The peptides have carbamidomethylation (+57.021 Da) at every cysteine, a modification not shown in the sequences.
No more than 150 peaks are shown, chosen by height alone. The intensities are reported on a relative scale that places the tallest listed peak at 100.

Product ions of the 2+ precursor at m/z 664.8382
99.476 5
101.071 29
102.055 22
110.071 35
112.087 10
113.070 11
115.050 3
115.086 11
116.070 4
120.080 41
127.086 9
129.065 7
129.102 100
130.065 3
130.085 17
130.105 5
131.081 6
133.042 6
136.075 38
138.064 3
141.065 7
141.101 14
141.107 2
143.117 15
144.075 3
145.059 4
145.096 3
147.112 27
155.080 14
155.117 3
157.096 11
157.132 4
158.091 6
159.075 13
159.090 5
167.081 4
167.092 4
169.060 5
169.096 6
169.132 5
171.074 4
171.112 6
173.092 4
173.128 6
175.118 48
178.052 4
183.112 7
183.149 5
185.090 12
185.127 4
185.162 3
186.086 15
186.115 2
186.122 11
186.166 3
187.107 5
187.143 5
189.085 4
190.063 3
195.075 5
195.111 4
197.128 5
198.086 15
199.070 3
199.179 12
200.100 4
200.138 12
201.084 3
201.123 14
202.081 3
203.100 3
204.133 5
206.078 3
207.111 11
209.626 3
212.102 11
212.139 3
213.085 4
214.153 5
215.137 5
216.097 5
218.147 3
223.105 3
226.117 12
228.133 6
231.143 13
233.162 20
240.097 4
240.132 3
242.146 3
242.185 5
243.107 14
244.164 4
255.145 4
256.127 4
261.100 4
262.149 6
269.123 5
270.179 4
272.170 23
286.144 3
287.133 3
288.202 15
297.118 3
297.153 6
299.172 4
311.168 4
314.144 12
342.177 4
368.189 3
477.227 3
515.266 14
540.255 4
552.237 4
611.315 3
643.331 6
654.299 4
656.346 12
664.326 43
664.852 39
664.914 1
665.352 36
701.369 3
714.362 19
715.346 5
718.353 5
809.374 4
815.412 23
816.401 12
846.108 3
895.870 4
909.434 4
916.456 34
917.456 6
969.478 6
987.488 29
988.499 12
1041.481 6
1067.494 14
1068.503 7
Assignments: 175.118 y1, 272.170 y2, 515.266 y4, 643.331 y5, 714.362 y6, 815.412 y7, 916.456 y8, 987.488 y9, 157.096 b2, 342.177 b4, 158.091 y1-NH3, 255.145 y2-NH3, 969.478 y9-H2O, 129.102 a2, 186.122 a3, 243.107 internal-GGQ, 314.144 internal-GGQA, 101.071 Q immonium, 112.087 R-NH3 immonium, 159.090 W immonium, 130.105 a2+i, 917.456 y8+i, 988.499 y9+i
Top hit: VGGQATTAQGWPR, firm
Mods: none
Error: -1.1 ppm
Explained intensity: 31%
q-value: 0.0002
Protein: Uncharacterized protein (PTTT1_LOCUS45055, A0A8J9X7C3)
Protein's organism: Phaeodactylum tricornutum

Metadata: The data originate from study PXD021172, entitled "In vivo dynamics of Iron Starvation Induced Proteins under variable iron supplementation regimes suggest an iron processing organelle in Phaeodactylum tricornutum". The origin of the sample is Phaeodactylum tricornutum. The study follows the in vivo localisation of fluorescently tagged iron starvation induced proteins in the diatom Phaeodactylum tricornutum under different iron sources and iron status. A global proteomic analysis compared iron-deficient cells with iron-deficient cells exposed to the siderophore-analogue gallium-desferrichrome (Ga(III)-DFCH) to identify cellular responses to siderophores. Sample conditions: material: cells. Protease: trypsin. The data come from Q Exactive Plus.